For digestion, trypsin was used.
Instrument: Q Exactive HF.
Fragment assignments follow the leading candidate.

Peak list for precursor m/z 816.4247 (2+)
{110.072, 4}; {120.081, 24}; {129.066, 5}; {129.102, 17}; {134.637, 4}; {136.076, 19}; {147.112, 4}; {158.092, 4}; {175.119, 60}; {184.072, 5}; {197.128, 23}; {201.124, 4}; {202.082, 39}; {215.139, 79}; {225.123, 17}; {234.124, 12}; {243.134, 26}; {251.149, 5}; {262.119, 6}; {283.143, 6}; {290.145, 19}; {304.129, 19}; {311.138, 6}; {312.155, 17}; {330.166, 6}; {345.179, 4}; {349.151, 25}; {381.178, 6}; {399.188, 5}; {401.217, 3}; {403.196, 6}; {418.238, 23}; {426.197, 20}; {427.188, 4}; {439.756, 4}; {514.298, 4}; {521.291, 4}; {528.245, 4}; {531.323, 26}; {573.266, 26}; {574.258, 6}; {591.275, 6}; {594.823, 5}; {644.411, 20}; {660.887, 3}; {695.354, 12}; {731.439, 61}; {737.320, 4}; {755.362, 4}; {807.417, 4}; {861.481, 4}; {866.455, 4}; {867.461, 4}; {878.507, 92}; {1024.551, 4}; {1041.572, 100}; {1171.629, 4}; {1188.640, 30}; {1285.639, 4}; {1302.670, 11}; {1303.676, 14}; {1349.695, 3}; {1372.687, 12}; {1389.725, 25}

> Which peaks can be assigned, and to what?
y1 = 175.119; y2 = 290.145; y3 = 418.238; y4 = 531.323; y5 = 644.411; y6 = 731.439; y7 = 878.507; y7^2 = 439.756; y8 = 1041.572; y8^2 = 521.291; y9 = 1188.640; y9^2 = 594.823; y10 = 1302.670; y11 = 1389.725; y11^2 = 695.354; b2 = 243.134; b3 = 330.166; b5 = 591.275; y1-17 = 158.092; y3-17 = 401.217; y4-17 = 514.298; y7-17 = 861.481; y8-17 = 1024.551; y9-17 = 1171.629; y10-17 = 1285.639; y11-17 = 1372.687; b2-18 = 225.123; b3-18 = 312.155; b4-18 = 426.197; b4-17 = 427.188; b5-18 = 573.266; b5-17 = 574.258; b6-17 = 737.320; a2 = 215.139; parent-18^2 = 807.417; internal SN-18 = 184.072; internal LS = 201.124; internal SN = 202.082; internal NF-28 = 234.124; internal NF = 262.119; internal FY-28 = 283.143; internal FY = 311.138; internal SNF = 349.151; imm F = 120.081; imm Y = 136.076; y10+i = 1303.676

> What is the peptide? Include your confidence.
ELSNFYFSIIKDR 0.99

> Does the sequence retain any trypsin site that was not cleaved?
1 skipped, after K11.

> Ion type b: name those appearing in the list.
b2, b3 and b5.